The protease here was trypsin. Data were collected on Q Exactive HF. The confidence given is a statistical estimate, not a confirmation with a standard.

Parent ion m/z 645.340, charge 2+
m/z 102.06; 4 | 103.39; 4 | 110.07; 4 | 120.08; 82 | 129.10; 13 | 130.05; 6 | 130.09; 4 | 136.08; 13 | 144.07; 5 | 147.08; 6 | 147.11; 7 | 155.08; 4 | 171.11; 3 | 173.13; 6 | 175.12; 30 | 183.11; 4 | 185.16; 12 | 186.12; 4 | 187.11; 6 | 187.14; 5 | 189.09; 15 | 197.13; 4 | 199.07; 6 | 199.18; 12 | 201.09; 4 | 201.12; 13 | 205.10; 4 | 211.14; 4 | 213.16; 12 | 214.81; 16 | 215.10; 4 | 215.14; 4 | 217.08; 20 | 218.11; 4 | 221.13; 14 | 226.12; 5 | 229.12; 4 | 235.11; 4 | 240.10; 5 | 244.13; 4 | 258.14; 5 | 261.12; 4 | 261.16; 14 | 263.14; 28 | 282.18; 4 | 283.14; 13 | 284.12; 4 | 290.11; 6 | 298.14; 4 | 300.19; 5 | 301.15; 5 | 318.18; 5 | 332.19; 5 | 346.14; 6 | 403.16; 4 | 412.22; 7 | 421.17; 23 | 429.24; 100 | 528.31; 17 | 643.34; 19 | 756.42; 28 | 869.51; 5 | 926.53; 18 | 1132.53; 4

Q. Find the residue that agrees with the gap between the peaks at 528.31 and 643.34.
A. The two peaks differ by 115.03; this matches aspartate (D), residue mass 115.03.

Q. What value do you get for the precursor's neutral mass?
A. The expression (m/z − 1.00728) × 2 evaluates to 1288.665 Da.

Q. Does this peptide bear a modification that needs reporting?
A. The answer is no.

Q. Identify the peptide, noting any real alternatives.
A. DTFGLIDVPANK (0.99)

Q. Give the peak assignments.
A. y4 429.24, Imm-F 120.08, y7 756.42, b4 421.17, b2 217.08, y6 643.34, y9 926.53, y5 528.31, a2 189.09, y2 261.16, int. ID-CO 201.12, int. PAN 283.14, y1-H2O 129.10, y4-NH3 412.22, y1 147.11, b2-H2O 199.07, b3-H2O 346.14, int. DV-CO 187.11, int. FGL 318.18, y8 869.51, y3 332.19, int. VP 197.13, b4-H2O 403.16, y2-NH3 244.13, int. DV 215.10, int. FG 205.10, y1-NH3 130.09, int. ID 229.12, int. GL 171.11

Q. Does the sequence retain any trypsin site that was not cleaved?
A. No site was missed.

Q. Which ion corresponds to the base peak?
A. m/z: 429.24 | Ion: y4 | Description: the last 4 residues (PANK), charge 1+

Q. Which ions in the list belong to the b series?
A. b2 and b4.

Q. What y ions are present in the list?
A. y1, y2, y3, y4, y5, y6, y7, y8 and y9.